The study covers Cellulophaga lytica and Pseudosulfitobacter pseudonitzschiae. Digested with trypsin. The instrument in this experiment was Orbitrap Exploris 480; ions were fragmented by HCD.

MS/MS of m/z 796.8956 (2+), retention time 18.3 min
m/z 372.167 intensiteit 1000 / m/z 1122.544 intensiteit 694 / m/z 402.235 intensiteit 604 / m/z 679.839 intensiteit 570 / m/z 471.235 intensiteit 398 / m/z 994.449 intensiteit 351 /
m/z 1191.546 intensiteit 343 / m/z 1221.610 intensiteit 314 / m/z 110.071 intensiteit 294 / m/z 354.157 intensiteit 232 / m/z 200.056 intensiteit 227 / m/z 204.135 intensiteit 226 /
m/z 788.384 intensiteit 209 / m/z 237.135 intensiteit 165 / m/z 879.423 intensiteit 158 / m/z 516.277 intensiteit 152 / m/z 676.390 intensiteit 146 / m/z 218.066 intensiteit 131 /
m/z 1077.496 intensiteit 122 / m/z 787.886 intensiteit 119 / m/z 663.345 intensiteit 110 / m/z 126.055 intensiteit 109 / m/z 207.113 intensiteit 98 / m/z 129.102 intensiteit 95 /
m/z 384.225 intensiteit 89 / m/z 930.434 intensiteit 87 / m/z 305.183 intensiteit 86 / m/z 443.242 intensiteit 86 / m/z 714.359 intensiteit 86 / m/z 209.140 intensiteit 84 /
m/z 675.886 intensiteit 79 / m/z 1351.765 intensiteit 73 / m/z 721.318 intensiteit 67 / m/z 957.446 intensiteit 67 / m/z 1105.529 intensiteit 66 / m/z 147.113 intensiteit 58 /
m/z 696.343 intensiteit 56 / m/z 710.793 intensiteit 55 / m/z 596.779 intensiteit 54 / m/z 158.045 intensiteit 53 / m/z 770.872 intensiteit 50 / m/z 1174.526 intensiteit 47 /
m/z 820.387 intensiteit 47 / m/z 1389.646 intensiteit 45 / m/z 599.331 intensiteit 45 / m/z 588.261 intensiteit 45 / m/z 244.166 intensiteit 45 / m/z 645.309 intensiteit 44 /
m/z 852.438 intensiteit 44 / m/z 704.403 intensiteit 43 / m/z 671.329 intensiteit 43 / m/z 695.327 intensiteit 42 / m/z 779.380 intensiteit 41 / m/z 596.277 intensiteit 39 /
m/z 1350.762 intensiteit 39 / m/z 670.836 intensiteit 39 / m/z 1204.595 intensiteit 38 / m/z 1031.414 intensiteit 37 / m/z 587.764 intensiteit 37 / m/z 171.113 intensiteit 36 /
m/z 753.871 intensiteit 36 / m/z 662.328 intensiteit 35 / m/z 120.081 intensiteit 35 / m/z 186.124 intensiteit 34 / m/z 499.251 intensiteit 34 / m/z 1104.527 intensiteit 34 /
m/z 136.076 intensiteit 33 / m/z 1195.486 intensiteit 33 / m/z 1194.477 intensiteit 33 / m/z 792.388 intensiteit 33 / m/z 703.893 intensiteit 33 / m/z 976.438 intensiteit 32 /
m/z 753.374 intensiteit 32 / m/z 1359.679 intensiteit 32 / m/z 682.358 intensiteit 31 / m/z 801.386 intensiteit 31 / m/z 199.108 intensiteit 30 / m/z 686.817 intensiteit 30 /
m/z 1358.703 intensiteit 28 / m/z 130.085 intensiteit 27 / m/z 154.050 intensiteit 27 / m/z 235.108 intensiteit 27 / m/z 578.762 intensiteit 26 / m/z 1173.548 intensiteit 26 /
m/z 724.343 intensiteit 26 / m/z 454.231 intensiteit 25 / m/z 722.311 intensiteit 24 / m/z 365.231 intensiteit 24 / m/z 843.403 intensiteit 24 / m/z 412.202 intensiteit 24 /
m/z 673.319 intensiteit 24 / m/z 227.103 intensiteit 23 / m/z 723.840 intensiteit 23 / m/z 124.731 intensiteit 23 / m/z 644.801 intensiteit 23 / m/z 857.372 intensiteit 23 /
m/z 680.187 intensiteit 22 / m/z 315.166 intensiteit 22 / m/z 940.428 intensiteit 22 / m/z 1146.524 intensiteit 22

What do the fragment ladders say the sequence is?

Charge 2+ and m/z 796.8956 put the neutral mass of the precursor at 1591.777 Da.

The y series is read from the C-terminus and starts from water plus a proton (19.018):
y1 147.113: +128.095 = K
y2 204.135: +57.022 = G
y3 305.183: +101.048 = T
y4 402.235: +97.052 = P
y5 516.277: +114.042 = N
y6 663.345: +147.068 = F
y7 792.388: +129.043 = E
y8 879.423: +87.035 = S
y9 994.449: +115.026 = D
y10 1122.544: +128.095 = K
y11 1221.610: +99.066 = V
Step from the final y ion to the whole peptide (MH+): 371.17 = a stretch of undetermined residues

Beginning at a proton (1.007), read the b ions from the N-terminus:
b2 235.108: +234.101 = a gap that could be A + Y, or F + S, or H + P
b3 372.167: +137.059 = H
b4 471.235: +99.068 = V
b5 599.331: +128.096 = K
b6 714.359: +115.028 = D
b7 801.386: +87.027 = S
b8 930.434: +129.048 = E
b9 1077.496: +147.062 = F
b10 1191.546: +114.050 = N
b12 1389.646: +198.100 = a gap that could be P + T
Beyond the last b ion, up to the whole peptide (MH+, less water): 185.13 = a gap that could be G + K

Sequence with mass gaps: <234.101>HVKDSEFNPTGK.

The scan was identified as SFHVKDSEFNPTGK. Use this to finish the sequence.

234.101 = SF (calculated 234.100)
The peptide's calculated mass is 1591.763 Da.

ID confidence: 0.90
Fragment annotation:
ion	m/z
immonium H	110.071
immonium F	120.081
y(1)-H2O	129.102
y(1)-NH3	130.085
y(1)	147.113
internal PT-CO	171.113
y(2)-H2O	186.124
internal PT	199.108
y(2)	204.135
a(2)	207.113
internal HV-CO	209.140
b(2)	235.108
internal HV	237.135
y(3)	305.183
b(3)-H2O	354.157
internal HVK	365.231
b(3)	372.167
y(4)-H2O	384.225
y(4)	402.235
a(4)	443.242
b(4)	471.235
y(5)-NH3	499.251
y(5)	516.277
b(10)-NH3(2+)	587.764
b(10)-NH3(2+)+i	588.261
b(10)(2+)	596.277
b(10)(2+)+i	596.779
b(5)	599.331
b(11)(2+)	644.801
y(6)	663.345
y(12)-H2O(2+)	670.836
y(12)-NH3(2+)	671.329
y(12)(2+)	679.839
b(12)-NH3(2+)	686.817
b(12)(2+)	695.327
b(6)-H2O	696.343
b(6)	714.359
b(13)(2+)	723.840
b(13)(2+)+i	724.343
y(13)(2+)	753.374
y(13)(2+)+i	753.871
prec-H2O(2+)	787.886
prec-NH3(2+)	788.384
y(7)	792.388
b(7)	801.386
y(8)	879.423
b(8)	930.434
y(9)-H2O	976.438
y(9)	994.449
b(9)	1077.496
y(10)-H2O	1104.527
y(10)	1122.544
b(10)-NH3	1174.526
b(10)	1191.546
y(11)-NH3	1204.595
y(11)	1221.610
b(12)	1389.646